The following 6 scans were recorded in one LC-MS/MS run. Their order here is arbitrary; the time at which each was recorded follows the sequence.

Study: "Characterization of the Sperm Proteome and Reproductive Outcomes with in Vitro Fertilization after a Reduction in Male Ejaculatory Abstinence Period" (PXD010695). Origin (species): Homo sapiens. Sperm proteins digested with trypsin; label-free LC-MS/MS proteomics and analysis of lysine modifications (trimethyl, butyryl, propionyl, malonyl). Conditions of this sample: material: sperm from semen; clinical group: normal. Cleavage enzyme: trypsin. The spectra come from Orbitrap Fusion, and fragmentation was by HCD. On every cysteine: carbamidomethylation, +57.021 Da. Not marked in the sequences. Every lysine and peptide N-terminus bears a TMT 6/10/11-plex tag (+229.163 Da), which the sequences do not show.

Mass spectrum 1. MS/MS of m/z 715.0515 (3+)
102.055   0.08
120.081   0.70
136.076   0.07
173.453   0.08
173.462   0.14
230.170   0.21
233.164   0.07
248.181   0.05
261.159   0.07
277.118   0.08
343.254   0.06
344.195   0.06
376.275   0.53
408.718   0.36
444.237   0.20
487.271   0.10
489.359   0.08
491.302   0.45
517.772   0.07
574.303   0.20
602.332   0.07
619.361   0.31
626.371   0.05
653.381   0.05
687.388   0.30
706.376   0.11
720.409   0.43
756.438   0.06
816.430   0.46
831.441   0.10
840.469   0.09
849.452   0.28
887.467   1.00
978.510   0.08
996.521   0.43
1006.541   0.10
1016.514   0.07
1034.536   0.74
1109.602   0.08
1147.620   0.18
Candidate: AAN(deam)SLEAFIFETQDK
Probability: 95%
Other possibilities: n/a
Fragment annotation:
102.055   0.08 E immonium
120.081   0.70 F immonium
136.076   0.07 unassigned
173.453   0.08 unassigned
173.462   0.14 unassigned
230.170   0.21 cleaved tag
233.164   0.07 int. FI-CO
248.181   0.05 unassigned
261.159   0.07 int. FI
277.118   0.08 int. FE
343.254   0.06 unassigned
344.195   0.06 unassigned
376.275   0.53 y1
408.718   0.36 unassigned
444.237   0.20 unassigned
487.271   0.10 b3
489.359   0.08 unassigned
491.302   0.45 y2
517.772   0.07 unassigned
574.303   0.20 b4
602.332   0.07 y3-NH3
619.361   0.31 y3
626.371   0.05 unassigned
653.381   0.05 unassigned
687.388   0.30 b5
706.376   0.11 unassigned
720.409   0.43 y4
756.438   0.06 unassigned
816.430   0.46 b6
831.441   0.10 y5-H2O
840.469   0.09 unassigned
849.452   0.28 y5
887.467   1.00 b7
978.510   0.08 y6-H2O
996.521   0.43 y6
1006.541   0.10 a8
1016.514   0.07 unassigned
1034.536   0.74 b8
1109.602   0.08 y7
1147.620   0.18 b9
Eluted at 34.6 min

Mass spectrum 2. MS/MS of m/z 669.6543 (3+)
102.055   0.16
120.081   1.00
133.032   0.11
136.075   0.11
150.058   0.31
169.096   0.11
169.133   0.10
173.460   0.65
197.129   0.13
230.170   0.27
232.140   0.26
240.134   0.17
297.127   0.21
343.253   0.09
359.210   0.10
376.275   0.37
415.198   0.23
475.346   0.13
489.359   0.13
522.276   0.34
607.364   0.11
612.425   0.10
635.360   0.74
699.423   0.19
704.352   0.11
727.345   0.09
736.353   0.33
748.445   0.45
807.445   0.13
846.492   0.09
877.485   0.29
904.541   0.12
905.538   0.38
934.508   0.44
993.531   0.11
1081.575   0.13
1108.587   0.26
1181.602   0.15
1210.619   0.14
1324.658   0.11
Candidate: EYIIEGFENM(ox)PAAFM
Probability: 99%
Other possibilities: n/a
Fragment annotation:
102.055   0.16 E immonium
120.081   1.00 F immonium
133.032   0.11 unassigned
136.075   0.11 Y immonium
150.058   0.31 y1
169.096   0.11 int. PA
169.133   0.10 unassigned
173.460   0.65 unassigned
197.129   0.13 unassigned
230.170   0.27 cleaved tag
232.140   0.26 unassigned
240.134   0.17 int. PAA
297.127   0.21 y2
343.253   0.09 unassigned
359.210   0.10 b1
376.275   0.37 unassigned
415.198   0.23 unassigned
475.346   0.13 unassigned
489.359   0.13 unassigned
522.276   0.34 b2
607.364   0.11 a3
612.425   0.10 unassigned
635.360   0.74 b3
699.423   0.19 unassigned
704.352   0.11 unassigned
727.345   0.09 unassigned
736.353   0.33 unassigned
748.445   0.45 b4
807.445   0.13 unassigned
846.492   0.09 unassigned
877.485   0.29 b5
904.541   0.12 unassigned
905.538   0.38 unassigned
934.508   0.44 b6
993.531   0.11 unassigned
1081.575   0.13 b7
1108.587   0.26 unassigned
1181.602   0.15 unassigned
1210.619   0.14 b8
1324.658   0.11 b9
Eluted at 35.9 min

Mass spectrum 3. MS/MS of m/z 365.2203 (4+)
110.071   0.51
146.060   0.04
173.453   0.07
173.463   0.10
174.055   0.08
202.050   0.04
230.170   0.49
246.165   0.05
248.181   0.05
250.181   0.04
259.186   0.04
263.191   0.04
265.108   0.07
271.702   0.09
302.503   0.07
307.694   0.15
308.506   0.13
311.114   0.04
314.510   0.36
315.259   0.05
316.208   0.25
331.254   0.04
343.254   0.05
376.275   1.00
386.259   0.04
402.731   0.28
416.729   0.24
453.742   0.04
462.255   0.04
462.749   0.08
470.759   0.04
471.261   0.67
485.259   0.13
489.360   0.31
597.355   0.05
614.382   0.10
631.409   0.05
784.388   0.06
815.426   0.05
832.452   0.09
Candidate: IRDW(diox)HLK
Probability: 90%
Other possibilities: n/a
Fragment annotation:
110.071   0.51 H immonium
146.060   0.04 unassigned
173.453   0.07 unassigned
173.463   0.10 unassigned
174.055   0.08 unassigned
202.050   0.04 unassigned
230.170   0.49 cleaved tag
246.165   0.05 unassigned
248.181   0.05 unassigned
250.181   0.04 b2 2+
259.186   0.04 unassigned
263.191   0.04 unassigned
265.108   0.07 unassigned
271.702   0.09 unassigned
302.503   0.07 unassigned
307.694   0.15 b3 2+
308.506   0.13 unassigned
311.114   0.04 unassigned
314.510   0.36 unassigned
315.259   0.05 a1
316.208   0.25 unassigned
331.254   0.04 unassigned
343.254   0.05 b1
376.275   1.00 y1
386.259   0.04 unassigned
402.731   0.28 unassigned
416.729   0.24 b4 2+
453.742   0.04 unassigned
462.255   0.04 unassigned
462.749   0.08 unassigned
470.759   0.04 unassigned
471.261   0.67 unassigned
485.259   0.13 b5 2+
489.360   0.31 y2
597.355   0.05 b3-NH3
614.382   0.10 b3
631.409   0.05 unassigned
784.388   0.06 unassigned
815.426   0.05 b4-NH3
832.452   0.09 b4
Eluted at 19.3 min

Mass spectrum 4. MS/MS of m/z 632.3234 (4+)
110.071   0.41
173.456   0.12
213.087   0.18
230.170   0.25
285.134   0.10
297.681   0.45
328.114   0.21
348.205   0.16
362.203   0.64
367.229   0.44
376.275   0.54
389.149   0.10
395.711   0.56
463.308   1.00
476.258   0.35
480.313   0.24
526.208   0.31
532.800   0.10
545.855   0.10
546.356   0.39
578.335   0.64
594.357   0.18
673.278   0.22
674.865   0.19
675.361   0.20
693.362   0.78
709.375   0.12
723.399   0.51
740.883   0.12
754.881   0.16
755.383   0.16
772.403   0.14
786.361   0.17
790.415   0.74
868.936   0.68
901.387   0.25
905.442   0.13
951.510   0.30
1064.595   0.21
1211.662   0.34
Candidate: HLNEIDLFHCIDPN(deam)DSK
Probability: 99%
Other possibilities: n/a
Fragment annotation:
110.071   0.41 H immonium
173.456   0.12 unassigned
213.087   0.18 int. DP
230.170   0.25 cleaved tag
285.134   0.10 int. FH
297.681   0.45 b3 2+
328.114   0.21 int. DPN(deam)
348.205   0.16 unassigned
362.203   0.64 b4 2+
367.229   0.44 b1
376.275   0.54 y1
389.149   0.10 int. CID
395.711   0.56 y5 2+
463.308   1.00 y2
476.258   0.35 b6 2+
480.313   0.24 b2
526.208   0.31 int. HCID
532.800   0.10 b7 2+
545.855   0.10 unassigned
546.356   0.39 unassigned
578.335   0.64 y3
594.357   0.18 b3
673.278   0.22 unassigned
674.865   0.19 b9 2+
675.361   0.20 b9 2+ M+1
693.362   0.78 y4
709.375   0.12 unassigned
723.399   0.51 b4
740.883   0.12 unassigned
754.881   0.16 b10 2+
755.383   0.16 b10 2+ M+1
772.403   0.14 y5-H2O
786.361   0.17 unassigned
790.415   0.74 y5
868.936   0.68 b12 2+
901.387   0.25 unassigned
905.442   0.13 y6
951.510   0.30 b6
1064.595   0.21 b7
1211.662   0.34 b8
Eluted at 27.6 min

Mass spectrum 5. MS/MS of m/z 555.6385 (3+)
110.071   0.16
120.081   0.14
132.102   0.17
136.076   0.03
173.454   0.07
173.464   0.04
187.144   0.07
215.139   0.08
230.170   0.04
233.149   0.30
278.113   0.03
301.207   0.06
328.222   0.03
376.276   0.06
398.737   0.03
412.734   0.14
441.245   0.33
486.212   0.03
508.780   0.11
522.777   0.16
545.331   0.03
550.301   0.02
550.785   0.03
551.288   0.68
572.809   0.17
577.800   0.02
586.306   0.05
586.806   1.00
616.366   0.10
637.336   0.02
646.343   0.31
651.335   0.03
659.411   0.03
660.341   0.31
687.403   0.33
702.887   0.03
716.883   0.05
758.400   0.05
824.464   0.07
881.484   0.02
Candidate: APFAAHGYGAFLTL
Probability: 99%
Other possibilities: n/a
Fragment annotation:
110.071   0.16 H immonium
120.081   0.14 F immonium
132.102   0.17 y1
136.076   0.03 Y immonium
173.454   0.07 unassigned
173.464   0.04 unassigned
187.144   0.07 unassigned
215.139   0.08 y2-H2O
230.170   0.04 cleaved tag
233.149   0.30 y2
278.113   0.03 int. GYG
301.207   0.06 b1
328.222   0.03 y3-H2O
376.276   0.06 unassigned
398.737   0.03 unassigned
412.734   0.14 b6 2+
441.245   0.33 b7 2+
486.212   0.03 unassigned
508.780   0.11 unassigned
522.777   0.16 b8 2+
545.331   0.03 b3
550.301   0.02 unassigned
550.785   0.03 unassigned
551.288   0.68 b9 2+
572.809   0.17 unassigned
577.800   0.02 b10-H2O 2+
586.306   0.05 unassigned
586.806   1.00 b10 2+
616.366   0.10 b4
637.336   0.02 unassigned
646.343   0.31 unassigned
651.335   0.03 b11-H2O 2+
659.411   0.03 a5
660.341   0.31 b11 2+
687.403   0.33 b5
702.887   0.03 unassigned
716.883   0.05 b12 2+
758.400   0.05 b13-H2O 2+
824.464   0.07 b6
881.484   0.02 b7
Eluted at 33.7 min

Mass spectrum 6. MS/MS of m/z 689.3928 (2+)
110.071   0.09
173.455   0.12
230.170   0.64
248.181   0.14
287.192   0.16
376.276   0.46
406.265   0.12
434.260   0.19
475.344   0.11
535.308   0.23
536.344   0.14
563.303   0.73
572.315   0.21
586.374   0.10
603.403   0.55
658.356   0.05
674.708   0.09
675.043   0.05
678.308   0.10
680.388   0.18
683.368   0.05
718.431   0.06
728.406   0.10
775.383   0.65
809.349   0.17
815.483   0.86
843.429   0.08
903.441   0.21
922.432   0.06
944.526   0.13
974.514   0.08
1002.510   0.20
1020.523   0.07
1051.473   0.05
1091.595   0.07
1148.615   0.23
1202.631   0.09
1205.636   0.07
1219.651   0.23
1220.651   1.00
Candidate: GFEPDQVK
Probability: 99%
Other possibilities: n/a
Fragment annotation:
110.071   0.09 unassigned
173.455   0.12 unassigned
230.170   0.64 cleaved tag
248.181   0.14 unassigned
287.192   0.16 b1
376.276   0.46 y1
406.265   0.12 a2
434.260   0.19 b2
475.344   0.11 y2
535.308   0.23 a3
536.344   0.14 unassigned
563.303   0.73 b3
572.315   0.21 unassigned
586.374   0.10 y3-NH3
603.403   0.55 y3
658.356   0.05 unassigned
674.708   0.09 unassigned
675.043   0.05 unassigned
678.308   0.10 unassigned
680.388   0.18 p-H2O 2+
683.368   0.05 unassigned
718.431   0.06 y4
728.406   0.10 unassigned
775.383   0.65 b5
809.349   0.17 unassigned
815.483   0.86 y5
843.429   0.08 unassigned
903.441   0.21 b6
922.432   0.06 unassigned
944.526   0.13 y6
974.514   0.08 a7
1002.510   0.20 b7
1020.523   0.07 unassigned
1051.473   0.05 unassigned
1091.595   0.07 y7
1148.615   0.23 unassigned
1202.631   0.09 unassigned
1205.636   0.07 unassigned
1219.651   0.23 unassigned
1220.651   1.00 unassigned
Eluted at 20.6 min